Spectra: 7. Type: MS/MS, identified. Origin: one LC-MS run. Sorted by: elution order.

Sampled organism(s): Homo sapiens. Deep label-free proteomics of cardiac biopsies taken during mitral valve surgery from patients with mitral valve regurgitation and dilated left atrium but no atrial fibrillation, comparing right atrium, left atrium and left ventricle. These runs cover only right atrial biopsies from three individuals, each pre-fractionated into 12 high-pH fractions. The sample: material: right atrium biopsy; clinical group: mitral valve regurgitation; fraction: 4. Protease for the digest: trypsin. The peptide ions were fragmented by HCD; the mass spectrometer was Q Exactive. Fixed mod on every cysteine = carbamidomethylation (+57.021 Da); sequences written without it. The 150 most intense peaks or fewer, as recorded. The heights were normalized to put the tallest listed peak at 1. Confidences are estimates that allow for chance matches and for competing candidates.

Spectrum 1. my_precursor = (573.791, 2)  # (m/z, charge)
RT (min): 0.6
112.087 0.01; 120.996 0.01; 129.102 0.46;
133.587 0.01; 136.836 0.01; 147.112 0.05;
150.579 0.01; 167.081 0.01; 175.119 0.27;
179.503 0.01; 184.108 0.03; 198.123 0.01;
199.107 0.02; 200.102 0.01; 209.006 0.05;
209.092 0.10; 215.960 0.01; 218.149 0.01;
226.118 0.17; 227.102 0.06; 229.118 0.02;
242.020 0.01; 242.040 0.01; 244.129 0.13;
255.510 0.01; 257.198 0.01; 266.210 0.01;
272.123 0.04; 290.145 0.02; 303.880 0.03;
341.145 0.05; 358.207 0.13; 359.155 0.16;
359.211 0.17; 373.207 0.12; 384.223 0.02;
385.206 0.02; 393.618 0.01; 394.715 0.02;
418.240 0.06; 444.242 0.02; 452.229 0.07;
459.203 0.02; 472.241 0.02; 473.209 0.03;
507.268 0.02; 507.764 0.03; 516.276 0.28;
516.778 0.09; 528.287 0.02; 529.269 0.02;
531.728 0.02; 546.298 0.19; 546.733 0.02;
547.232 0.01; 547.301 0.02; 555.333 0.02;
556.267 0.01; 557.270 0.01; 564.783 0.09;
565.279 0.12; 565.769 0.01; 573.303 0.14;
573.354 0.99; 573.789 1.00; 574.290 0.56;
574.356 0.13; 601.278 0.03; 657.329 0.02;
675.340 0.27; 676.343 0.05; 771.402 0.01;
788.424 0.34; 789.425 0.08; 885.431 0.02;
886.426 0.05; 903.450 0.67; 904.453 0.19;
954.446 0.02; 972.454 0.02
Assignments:
ion	m/z
y1	175.119
y2	290.145
y3	418.240
y4	546.298
y5	675.340
y6	788.424
y6^2	394.715
y7	903.450
y7^2	452.229
y8^2	516.276
b2	244.129
b3	359.155
b4	472.241
b5	601.278
b8	972.454
y4-H2O	528.287
y4-NH3	529.269
y5-H2O	657.329
y6-NH3	771.402
y7-NH3	886.426
y8-H2O^2	507.268
y8-NH3^2	507.764
b2-H2O	226.118
b2-NH3	227.102
b3-H2O	341.145
b8-H2O	954.446
a4	444.242
prec-H2O^2	564.783
prec-NH3^2	565.279
prec^2	573.789
internal-DL	229.118
immonium R-NH3	112.087
y8^2 M+1	516.778
y4 M+1	547.301
prec^2 M+1	574.290
y5 M+1	676.343
y6 M+1	789.425
y7 M+1	904.453
Leading candidate: DKDLEQKDR (prob. 99%)
Elemental formula: C46H79N15O19
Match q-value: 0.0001
Organism: Homo sapiens

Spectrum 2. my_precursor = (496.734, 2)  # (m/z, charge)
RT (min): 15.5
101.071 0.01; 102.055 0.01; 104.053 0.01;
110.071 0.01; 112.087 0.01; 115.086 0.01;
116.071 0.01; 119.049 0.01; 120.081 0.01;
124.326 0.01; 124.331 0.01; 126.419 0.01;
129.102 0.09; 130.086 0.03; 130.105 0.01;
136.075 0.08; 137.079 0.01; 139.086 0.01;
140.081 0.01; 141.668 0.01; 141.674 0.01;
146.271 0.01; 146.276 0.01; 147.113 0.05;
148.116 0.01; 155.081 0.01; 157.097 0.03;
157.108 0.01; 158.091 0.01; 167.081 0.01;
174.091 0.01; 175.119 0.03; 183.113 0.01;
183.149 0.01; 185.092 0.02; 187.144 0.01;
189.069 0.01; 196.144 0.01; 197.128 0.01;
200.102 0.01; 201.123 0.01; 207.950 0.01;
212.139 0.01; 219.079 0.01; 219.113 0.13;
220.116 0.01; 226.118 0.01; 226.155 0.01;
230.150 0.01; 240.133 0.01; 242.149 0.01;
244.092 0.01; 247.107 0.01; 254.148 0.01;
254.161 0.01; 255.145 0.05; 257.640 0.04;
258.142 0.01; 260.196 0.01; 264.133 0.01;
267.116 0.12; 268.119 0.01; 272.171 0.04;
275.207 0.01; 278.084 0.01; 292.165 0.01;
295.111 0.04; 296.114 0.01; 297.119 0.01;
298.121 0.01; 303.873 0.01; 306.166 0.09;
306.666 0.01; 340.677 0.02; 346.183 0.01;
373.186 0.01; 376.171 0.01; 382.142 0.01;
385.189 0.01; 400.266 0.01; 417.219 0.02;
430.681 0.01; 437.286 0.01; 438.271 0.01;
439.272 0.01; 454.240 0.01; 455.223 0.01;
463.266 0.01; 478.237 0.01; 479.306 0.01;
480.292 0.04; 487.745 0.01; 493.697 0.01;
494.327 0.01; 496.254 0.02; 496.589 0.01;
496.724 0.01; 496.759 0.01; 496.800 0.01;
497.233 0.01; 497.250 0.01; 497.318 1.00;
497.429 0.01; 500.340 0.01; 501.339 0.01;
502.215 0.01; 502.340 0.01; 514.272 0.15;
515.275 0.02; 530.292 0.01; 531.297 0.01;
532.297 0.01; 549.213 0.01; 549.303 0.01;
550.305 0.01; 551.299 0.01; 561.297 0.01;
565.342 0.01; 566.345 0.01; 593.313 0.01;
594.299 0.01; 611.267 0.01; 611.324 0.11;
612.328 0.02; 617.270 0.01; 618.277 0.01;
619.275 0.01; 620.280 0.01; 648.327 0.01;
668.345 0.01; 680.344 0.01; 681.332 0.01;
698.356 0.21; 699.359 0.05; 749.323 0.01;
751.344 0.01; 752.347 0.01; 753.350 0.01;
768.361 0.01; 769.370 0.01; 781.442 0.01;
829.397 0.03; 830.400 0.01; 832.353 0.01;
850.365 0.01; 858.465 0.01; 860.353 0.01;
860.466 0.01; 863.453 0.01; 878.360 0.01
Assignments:
ion	m/z
y1	175.119
y3	346.183
y4	417.219
y5	514.272
y5^2	257.640
y6	611.324
y6^2	306.166
y7	698.356
y8	829.397
b2	295.111
b3	382.142
y1-H2O	157.108
y1-NH3	158.091
y6-NH3	594.299
y7-H2O	680.344
y7-NH3	681.332
y7-H2O^2	340.677
a2	267.116
internal-SP-CO	157.097
internal-SP-H2O	167.081
internal-SP	185.092
internal-MS	219.079
internal-PAG	226.118
immonium M	104.053
immonium R-NH3	112.087
immonium Y	136.075
immonium Y M+1	137.079
y5^2 M+1	258.142
a2 M+1	268.119
b2 M+1	296.114
y6^2 M+1	306.666
y5 M+1	515.275
y6 M+1	612.328
y7 M+1	699.359
y8 M+1	830.400
Leading candidate: YMSPPAGNR (prob. 99%)
Elemental formula: C42H65N13O13S
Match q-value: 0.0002
Organism: Homo sapiens

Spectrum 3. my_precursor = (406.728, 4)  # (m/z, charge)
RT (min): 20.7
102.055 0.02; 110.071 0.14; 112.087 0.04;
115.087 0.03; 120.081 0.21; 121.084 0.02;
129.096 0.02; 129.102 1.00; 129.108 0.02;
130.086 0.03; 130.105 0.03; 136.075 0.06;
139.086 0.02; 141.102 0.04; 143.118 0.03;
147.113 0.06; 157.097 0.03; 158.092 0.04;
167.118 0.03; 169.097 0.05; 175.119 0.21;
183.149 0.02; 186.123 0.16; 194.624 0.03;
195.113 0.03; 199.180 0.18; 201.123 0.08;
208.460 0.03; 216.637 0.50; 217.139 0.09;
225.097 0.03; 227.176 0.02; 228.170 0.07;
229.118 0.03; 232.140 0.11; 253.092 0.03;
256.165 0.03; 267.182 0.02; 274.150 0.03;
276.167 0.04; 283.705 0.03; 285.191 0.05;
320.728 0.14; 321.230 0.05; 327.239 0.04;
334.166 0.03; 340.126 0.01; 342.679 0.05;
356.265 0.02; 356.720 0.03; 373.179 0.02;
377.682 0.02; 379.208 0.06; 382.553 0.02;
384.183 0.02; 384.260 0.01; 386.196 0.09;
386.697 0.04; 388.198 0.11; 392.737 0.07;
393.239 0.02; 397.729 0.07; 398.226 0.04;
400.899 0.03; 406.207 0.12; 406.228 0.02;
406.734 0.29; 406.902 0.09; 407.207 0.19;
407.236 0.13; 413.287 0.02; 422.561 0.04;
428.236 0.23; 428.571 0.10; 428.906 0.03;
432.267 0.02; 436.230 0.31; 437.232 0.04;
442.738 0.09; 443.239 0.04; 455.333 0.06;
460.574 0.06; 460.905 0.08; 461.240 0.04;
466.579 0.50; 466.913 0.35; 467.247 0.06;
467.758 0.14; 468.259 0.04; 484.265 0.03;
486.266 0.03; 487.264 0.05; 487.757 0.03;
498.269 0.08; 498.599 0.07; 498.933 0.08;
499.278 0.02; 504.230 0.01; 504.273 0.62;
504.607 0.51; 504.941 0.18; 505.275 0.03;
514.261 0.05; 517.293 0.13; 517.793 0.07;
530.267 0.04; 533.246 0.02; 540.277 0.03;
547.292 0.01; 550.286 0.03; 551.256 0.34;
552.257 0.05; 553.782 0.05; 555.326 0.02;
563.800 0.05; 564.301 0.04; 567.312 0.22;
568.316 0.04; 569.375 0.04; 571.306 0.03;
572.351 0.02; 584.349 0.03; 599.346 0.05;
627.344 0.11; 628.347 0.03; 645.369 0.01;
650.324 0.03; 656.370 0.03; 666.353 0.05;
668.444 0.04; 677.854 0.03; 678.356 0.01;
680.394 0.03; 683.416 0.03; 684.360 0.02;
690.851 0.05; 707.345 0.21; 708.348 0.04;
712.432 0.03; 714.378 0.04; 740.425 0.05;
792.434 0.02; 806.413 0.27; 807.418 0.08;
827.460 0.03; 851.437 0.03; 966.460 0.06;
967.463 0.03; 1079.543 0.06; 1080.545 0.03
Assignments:
ion	m/z
y1	175.119
y3	432.267
y3^2	216.637
y4	547.292
y4^2	274.150
y5^2	342.679
y6^2	386.196
y7^2	442.738
y9^2	563.800
y10^3	428.236
y11^3	466.579
y12^3	504.273
b2	227.176
b5	627.344
b6	740.425
y1-NH3	158.092
y4-NH3	530.267
y5-NH3^2	334.166
y6-NH3^2	377.682
y11-NH3^2	690.851
a2	199.180
a5	599.346
a6	712.432
internal-SHD	340.126
internal-IDRE	514.261
immonium E	102.055
immonium H	110.071
immonium R-NH3	112.087
y3^2 M+1	217.139
y6^2 M+1	386.697
y10^3 M+1	428.571
y10^3 M+2	428.906
y7^2 M+1	443.239
y11^3 M+1	466.913
y11^3 M+2	467.247
y12^3 M+1	504.607
y12^3 M+2	504.941
y12^3 M+3	505.275
y9^2 M+1	564.301
b5 M+1	628.347
Leading candidate: LIDREIISHDTRR (prob. 99%)
Elemental formula: C68H118N24O22
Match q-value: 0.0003
Organism: Homo sapiens

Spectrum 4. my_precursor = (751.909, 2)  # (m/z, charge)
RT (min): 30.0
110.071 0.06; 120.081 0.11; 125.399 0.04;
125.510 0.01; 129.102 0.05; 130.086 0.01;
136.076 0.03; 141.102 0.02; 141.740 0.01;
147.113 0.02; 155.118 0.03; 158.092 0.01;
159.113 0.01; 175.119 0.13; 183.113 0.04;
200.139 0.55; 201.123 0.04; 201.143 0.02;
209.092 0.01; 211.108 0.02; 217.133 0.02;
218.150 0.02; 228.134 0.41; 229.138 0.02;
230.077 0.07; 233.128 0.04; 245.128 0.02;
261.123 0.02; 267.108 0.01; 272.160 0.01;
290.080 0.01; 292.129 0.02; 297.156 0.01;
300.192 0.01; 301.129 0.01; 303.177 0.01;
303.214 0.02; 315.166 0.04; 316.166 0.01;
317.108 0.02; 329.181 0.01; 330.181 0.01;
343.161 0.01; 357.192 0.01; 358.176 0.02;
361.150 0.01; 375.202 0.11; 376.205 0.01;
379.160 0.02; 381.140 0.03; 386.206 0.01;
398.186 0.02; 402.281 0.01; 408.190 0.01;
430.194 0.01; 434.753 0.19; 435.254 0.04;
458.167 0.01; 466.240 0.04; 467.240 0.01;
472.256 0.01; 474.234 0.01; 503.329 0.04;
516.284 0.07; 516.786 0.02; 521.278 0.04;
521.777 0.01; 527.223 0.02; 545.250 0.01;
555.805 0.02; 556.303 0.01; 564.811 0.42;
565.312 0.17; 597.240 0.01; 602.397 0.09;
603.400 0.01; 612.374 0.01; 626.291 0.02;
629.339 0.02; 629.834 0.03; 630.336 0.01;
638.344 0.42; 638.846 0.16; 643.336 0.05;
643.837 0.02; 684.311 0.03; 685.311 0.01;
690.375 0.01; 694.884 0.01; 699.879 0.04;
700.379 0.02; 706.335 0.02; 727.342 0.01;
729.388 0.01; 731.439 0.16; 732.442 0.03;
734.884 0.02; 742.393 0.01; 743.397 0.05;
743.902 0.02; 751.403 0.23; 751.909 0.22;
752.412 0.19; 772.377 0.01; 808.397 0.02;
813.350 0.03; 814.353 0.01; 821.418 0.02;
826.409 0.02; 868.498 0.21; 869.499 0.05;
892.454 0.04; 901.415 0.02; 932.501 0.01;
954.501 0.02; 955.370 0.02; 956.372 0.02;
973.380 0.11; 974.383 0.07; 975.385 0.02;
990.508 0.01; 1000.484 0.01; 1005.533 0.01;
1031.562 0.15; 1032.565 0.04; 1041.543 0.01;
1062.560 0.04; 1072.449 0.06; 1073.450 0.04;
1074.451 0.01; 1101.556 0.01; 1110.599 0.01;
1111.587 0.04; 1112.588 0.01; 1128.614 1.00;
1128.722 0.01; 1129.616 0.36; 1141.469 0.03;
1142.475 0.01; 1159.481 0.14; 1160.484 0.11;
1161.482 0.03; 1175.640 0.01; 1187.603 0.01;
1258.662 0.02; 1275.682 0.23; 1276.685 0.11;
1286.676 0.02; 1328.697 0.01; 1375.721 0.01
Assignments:
ion	m/z
y1	175.119
y2	303.214
y3	402.281
y4	503.329
y5	602.397
y6	731.439
y7	868.498
y7^2	434.753
y8	1031.562
y8^2	516.284
y9	1128.614
y9^2	564.811
y10	1275.682
y10^2	638.344
y11^2	694.884
b2	228.134
b3	375.202
b4	472.256
b6	772.377
b7	901.415
b8	1000.484
b11	1328.697
y1-NH3	158.092
y9-H2O	1110.599
y9-NH3	1111.587
y9-H2O^2	555.805
y10-NH3	1258.662
y10-H2O^2	629.339
y10-NH3^2	629.834
b2-NH3	211.108
b3-H2O	357.192
b3-NH3	358.176
a2	200.139
prec-NH3^2	743.397
prec^2	751.909
internal-VT-H2O	183.113
internal-VT	201.123
internal-FP-CO	217.133
internal-PY-CO	233.128
internal-FP	245.128
internal-PY	261.123
internal-HE	267.108
internal-VTV	300.192
internal-YH	301.129
internal-FPY	408.190
internal-IFPY	521.278
internal-PYHE	527.223
internal-FPYH	545.250
internal-PYHEV	626.291
internal-PYHEVT	727.342
immonium H	110.071
immonium F	120.081
immonium Y	136.076
a2 M+1	201.143
b2 M+1	229.138
b3 M+1	376.205
y7^2 M+1	435.254
y8^2 M+1	516.786
y9-H2O^2 M+1	556.303
y9^2 M+1	565.312
y5 M+1	603.400
y10-NH3^2 M+1	630.336
y10^2 M+1	638.846
y6 M+1	732.442
prec-NH3^2 M+1	743.902
prec^2 M+1	752.412
y7 M+1	869.499
y8 M+1	1032.565
y9-NH3 M+1	1112.588
y9 M+1	1129.616
y10 M+1	1276.685
Leading candidate: NIFPYHEVTVKR (prob. 99%)
Elemental formula: C70H107N19O18
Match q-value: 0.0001
Organism: Homo sapiens
Likely interfering peptide: KAEIGIAMGSGTAVAK, charge 2, m/z 752.41; its peaks: y1 147.113, y2 218.150, b3 329.181, b6 612.374, y8 690.375, y9 821.418, y10 892.454, y11 1005.533, y12 1062.560, y13 1175.640, b13 1187.603, b14 1286.676, y15 1375.721

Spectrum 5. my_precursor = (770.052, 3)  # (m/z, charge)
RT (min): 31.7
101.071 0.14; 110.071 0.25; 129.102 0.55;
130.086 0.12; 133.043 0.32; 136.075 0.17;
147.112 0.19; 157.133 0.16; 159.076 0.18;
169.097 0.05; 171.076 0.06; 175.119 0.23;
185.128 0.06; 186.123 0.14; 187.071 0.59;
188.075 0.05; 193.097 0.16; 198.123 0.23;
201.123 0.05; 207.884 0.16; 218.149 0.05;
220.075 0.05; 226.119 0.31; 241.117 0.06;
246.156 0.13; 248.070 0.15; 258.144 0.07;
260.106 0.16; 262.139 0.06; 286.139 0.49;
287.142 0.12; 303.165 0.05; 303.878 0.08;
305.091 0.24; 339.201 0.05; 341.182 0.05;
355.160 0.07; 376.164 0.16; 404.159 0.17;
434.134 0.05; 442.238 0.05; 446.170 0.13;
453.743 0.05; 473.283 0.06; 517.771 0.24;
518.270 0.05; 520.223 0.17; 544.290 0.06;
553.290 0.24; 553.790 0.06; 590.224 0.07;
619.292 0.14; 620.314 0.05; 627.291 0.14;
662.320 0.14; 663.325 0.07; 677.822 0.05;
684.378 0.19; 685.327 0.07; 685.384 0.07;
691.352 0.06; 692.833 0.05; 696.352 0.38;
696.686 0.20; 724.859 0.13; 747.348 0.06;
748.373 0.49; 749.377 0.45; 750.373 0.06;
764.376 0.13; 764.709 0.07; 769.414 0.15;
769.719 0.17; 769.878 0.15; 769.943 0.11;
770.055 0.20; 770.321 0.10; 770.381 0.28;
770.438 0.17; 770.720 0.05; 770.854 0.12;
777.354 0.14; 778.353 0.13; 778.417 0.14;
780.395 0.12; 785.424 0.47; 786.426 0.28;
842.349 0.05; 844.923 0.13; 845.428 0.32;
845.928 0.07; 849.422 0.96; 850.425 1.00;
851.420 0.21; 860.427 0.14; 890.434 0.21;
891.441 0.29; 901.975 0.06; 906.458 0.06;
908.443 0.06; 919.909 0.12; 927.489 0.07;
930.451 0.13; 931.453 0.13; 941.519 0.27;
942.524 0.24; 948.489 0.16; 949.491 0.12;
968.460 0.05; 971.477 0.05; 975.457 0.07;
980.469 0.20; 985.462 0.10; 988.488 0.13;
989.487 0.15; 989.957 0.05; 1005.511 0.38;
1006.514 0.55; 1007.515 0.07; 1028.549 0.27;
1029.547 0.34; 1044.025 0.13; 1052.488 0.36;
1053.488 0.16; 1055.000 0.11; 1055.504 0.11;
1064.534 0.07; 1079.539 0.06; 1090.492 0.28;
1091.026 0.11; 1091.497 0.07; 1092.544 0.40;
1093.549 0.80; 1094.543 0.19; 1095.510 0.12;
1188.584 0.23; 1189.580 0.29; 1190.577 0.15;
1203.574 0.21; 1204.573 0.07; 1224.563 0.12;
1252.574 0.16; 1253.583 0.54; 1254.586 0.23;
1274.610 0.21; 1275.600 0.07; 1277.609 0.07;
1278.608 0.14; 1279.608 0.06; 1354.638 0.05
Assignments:
ion	m/z
y1	147.112
y2	262.139
y4	520.223
y5	619.292
y6	747.348
y7	860.427
y8	975.457
y9	1090.492
y10	1203.574
y11	1274.610
y18^2	1055.000
b7	778.417
b8^2	453.743
b9^2	517.771
b10^2	553.290
b13^2	724.859
b15^2	845.428
y1-H2O	129.102
y1-NH3	130.086
y12-H2O^2	692.833
y17-NH3^2	989.957
b10-H2O^2	544.290
prec-NH3^3	764.376
prec^3	770.055
immonium Q	101.071
immonium H	110.071
b9^2 M+1	518.270
b10^2 M+1	553.790
prec-NH3^3 M+1	764.709
b15^2 M+1	845.928
y18^2 M+1	1055.504
y9 M+1	1091.497
y10 M+1	1204.573
Leading candidate: KALQEAHQQALDDLQVEEDK (prob. 99%)
Elemental formula: C97H158N28O37
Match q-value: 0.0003
Organism: Homo sapiens

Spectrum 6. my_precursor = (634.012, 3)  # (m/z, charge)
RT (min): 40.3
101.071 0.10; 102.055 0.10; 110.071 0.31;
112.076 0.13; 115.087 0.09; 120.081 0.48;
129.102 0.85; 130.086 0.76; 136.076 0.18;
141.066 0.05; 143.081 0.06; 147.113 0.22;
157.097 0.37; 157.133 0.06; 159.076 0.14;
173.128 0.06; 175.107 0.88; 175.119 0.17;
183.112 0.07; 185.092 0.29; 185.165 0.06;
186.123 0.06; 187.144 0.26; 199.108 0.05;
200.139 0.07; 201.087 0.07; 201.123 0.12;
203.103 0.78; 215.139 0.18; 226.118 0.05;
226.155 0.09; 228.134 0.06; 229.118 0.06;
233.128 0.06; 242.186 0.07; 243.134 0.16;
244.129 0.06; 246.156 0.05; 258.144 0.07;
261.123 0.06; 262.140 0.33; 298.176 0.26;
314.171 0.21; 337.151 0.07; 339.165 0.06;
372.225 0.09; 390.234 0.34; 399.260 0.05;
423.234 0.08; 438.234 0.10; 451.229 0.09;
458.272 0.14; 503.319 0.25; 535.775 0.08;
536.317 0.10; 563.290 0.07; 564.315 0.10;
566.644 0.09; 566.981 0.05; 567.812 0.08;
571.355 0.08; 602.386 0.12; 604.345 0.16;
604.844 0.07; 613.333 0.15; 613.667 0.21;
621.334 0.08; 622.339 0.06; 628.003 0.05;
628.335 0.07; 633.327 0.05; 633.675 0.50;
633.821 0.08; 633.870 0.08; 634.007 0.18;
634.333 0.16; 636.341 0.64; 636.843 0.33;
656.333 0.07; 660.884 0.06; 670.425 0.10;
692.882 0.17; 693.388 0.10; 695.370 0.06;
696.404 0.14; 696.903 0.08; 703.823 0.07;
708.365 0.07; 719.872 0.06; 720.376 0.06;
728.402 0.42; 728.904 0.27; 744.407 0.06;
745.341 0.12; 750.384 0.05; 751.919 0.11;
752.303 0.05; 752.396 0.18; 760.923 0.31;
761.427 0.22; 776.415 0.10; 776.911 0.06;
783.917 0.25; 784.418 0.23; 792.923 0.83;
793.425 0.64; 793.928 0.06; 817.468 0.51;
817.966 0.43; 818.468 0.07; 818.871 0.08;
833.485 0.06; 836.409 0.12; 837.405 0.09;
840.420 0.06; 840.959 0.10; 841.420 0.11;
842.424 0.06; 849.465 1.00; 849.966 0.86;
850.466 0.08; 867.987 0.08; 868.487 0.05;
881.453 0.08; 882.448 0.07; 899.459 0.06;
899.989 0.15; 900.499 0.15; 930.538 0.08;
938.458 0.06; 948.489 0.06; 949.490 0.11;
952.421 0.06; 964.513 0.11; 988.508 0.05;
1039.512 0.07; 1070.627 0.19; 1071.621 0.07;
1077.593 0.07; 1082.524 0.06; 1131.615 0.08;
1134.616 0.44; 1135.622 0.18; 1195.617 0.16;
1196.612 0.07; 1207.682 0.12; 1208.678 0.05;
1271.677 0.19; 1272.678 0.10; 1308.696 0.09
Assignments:
ion	m/z
y1	147.113
y2	262.140
y3	390.234
y4	503.319
y5	602.386
y8	964.513
y9	1077.593
y10	1134.616
y10^2	567.812
y11	1271.677
y11^2	636.341
y12^2	692.882
y13^2	728.402
y14^2	792.923
y15^2	849.465
y15^3	566.644
y16^2	899.989
b2	203.103
y1-H2O	129.102
y1-NH3	130.086
y2-H2O	244.129
y3-H2O	372.225
y11-CH4SO	1207.682
y11-CH4SO^2	604.345
y12-CH4SO^2	660.884
y13-CH4SO^2	696.404
y14-CH4SO^2	760.923
y14-H2O^2	783.917
y15-CH4SO^2	817.468
y15-NH3^2	840.959
y16-CH4SO^2	867.987
b2-H2O	185.092
b3-H2O	298.176
a2	175.107
prec-H2O^3	628.003
prec-NH3^3	628.335
prec^3	634.007
internal-TI-CO	187.144
internal-QV-CO	200.139
internal-EA	201.087
internal-TI	215.139
internal-QV	228.134
internal-IK	242.186
internal-IE	243.134
internal-IEA	314.171
internal-EAIH	451.229
immonium Q	101.071
immonium E	102.055
immonium H	110.071
y15^3 M+1	566.981
y11-CH4SO^2 M+1	604.844
y11^2 M+1	636.843
y12^2 M+1	693.388
y13-CH4SO^2 M+1	696.903
y13^2 M+1	728.904
y14-CH4SO^2 M+1	761.427
y14-H2O^2 M+1	784.418
y14^2 M+1	793.425
y14^2 M+2	793.928
y15-CH4SO^2 M+1	817.966
y15-CH4SO^2 M+2	818.468
y15^2 M+1	849.966
y15^2 M+2	850.466
y16-CH4SO^2 M+1	868.487
y16^2 M+1	900.499
y10 M+1	1135.622
y11-CH4SO M+1	1208.678
y11 M+1	1272.678
Leading candidate: TTIEAIHGLM[+15.9949]SQVIKDK (prob. 99%)
Elemental formula: C82H142N22O27S
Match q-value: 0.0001
Organism: Homo sapiens

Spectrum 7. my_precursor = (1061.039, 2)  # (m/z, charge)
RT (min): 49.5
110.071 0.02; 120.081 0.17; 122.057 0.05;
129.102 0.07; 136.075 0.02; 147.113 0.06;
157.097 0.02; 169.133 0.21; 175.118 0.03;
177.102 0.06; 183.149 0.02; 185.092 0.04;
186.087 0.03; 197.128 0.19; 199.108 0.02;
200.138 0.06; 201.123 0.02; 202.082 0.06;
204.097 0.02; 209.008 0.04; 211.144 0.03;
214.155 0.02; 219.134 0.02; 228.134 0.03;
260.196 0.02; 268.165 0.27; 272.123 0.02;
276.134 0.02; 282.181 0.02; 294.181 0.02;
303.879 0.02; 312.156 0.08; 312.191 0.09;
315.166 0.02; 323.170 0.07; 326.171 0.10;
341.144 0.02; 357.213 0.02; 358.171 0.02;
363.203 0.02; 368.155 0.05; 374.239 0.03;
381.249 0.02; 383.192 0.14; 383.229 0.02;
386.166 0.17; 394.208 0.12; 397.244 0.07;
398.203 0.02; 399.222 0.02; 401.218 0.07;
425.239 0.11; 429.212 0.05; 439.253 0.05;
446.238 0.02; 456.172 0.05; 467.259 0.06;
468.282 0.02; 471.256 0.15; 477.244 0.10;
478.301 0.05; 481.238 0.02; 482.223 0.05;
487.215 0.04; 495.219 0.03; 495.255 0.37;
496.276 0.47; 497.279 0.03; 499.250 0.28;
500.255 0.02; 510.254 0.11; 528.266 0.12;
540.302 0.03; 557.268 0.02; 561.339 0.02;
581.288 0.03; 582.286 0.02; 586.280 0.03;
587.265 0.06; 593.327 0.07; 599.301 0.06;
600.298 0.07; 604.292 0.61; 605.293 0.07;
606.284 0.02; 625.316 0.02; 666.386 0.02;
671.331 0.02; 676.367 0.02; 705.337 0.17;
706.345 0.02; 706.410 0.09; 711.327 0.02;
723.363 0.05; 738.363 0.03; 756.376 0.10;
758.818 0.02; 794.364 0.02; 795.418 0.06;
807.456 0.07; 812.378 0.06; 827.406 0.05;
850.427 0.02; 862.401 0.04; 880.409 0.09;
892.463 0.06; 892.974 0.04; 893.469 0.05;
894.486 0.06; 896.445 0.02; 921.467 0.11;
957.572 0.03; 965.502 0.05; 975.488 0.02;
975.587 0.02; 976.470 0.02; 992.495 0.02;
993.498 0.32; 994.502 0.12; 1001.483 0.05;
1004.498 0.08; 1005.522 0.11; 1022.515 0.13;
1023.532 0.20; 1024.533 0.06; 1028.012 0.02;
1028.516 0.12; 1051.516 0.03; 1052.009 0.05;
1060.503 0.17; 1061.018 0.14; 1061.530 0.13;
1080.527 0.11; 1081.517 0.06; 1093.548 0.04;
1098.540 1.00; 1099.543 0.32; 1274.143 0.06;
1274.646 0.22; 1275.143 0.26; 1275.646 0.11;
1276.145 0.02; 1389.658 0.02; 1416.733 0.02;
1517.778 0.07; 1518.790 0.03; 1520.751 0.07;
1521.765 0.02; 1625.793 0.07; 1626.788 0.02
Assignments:
ion	m/z
y2	219.134
y6	604.292
y7	705.337
y10	1001.483
y11	1098.540
y16	1625.793
b3	326.171
b4	425.239
b5	496.276
b6	593.327
b7	706.410
b8	807.456
b9	894.486
b10	1023.532
b14	1416.733
b15	1517.778
y3-H2O	315.166
y6-H2O	586.280
y6-NH3	587.265
y11-H2O	1080.527
y11-NH3	1081.517
b10-H2O	1005.522
a2	201.123
a4	397.244
a5	468.282
internal-PVA	268.165
internal-PSS	272.123
internal-API	282.181
internal-PIT-H2O	294.181
internal-DPV	312.156
internal-PIT	312.191
internal-PPQ	323.170
internal-VAPI	381.249
internal-DPVA	383.192
internal-APIT	383.229
internal-PSSN	386.166
internal-PPQA	394.208
internal-PQAT	398.203
internal-PITS	399.222
internal-PVAPI	478.301
internal-PPQAT	495.255
internal-PSSNI	499.250
internal-PITSE	528.266
internal-PQATPS	582.286
internal-PITSEP	625.316
b5 M+1	497.279
internal-PSSNI M+1	500.255
y6 M+1	605.293
y7 M+1	706.345
b10 M+1	1024.533
y11 M+1	1099.543
b15 M+1	1518.790
y16 M+1	1626.788
Leading candidate: LDPVAPITSEPPQATPSSNIS (prob. 99%)
Elemental formula: C92H149N23O34
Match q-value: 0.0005
Organism: Homo sapiens